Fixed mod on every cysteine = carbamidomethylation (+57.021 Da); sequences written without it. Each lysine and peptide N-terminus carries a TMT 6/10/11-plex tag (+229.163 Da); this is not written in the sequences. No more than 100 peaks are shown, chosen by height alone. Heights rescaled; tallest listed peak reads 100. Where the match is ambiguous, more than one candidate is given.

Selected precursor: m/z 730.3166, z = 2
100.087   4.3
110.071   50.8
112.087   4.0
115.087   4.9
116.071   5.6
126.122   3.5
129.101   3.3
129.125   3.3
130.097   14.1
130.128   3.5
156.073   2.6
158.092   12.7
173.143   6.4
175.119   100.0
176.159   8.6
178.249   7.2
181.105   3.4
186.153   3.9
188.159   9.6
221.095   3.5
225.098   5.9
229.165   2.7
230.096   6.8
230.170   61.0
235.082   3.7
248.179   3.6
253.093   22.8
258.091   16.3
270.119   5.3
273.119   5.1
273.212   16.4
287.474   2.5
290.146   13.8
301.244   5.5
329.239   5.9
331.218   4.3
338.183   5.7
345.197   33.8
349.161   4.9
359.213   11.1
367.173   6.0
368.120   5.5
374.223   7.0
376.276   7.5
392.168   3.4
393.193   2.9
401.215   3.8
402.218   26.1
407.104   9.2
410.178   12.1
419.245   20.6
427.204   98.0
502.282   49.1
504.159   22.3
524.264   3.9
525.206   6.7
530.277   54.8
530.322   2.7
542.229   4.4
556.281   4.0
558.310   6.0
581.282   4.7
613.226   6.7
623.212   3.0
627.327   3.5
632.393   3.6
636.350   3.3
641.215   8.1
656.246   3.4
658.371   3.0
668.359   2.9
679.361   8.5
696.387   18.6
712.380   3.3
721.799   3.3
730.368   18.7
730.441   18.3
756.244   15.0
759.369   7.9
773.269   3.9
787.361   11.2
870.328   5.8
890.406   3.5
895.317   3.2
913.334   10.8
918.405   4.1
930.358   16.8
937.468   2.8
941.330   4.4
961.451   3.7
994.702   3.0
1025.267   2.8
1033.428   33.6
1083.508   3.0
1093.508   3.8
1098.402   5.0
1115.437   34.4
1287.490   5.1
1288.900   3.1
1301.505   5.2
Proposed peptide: DGQPCMDHDR 99%
Modified residues: only the fixed ones; Theoretical neutral mass: 1458.6183 Da; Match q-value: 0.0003; Protein match: Leucine--tRNA ligase, cytoplasmic (LARS1, Q9P2J5); Location: 244-253; Organism: Homo sapiens; Residues the ladder does not order: none
Peaks accounted for: 175.119 [y1] | 427.204 [y3] | 230.170 [cleaved tag] | 530.277 [b3] | 110.071 [imm(H)] | 502.282 [a3] | 1115.437 [y9] | 345.197 [b1] | 1033.428 [b7] | 402.218 [b2] | 253.093 [int(DH)] | 504.159 [int(PCMD)] | 930.358 [y7] | 258.091 [int(PC)] | 756.244 [int(PCMDHD)] | 290.146 [y2] | 158.092 [y1-NH3] | 410.178 [y3-NH3] | 787.361 [b5] | 913.334 [y7-NH3] | 407.104 [int(CMD)] | 641.215 [int(PCMDH)] | 759.369 [a5] | 374.223 [a2] | 230.096 [int(PC-CO)] | 525.206 [y4-NH3] | 225.098 [int(DH-CO)] | 368.120 [int(DHD)] | 273.119 [y2-NH3] | 1098.402 [y9-NH3] | 542.229 [y4] | 918.405 [b6] | 112.087 [imm(R-NH3)] | 126.122 [tag reporter] | 627.327 [b4] | 130.128 [tag reporter] | 890.406 [a6] | 656.246 [y5-NH3] | 129.125 [tag reporter] | 721.799 [precursor-NH3++]

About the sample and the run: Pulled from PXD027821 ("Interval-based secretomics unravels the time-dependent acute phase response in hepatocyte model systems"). In terms of species, the sample is from Homo sapiens. Sample details: material: secretome (cell culture supernatant). Proteolysis: trypsin. Data were collected on Q Exactive.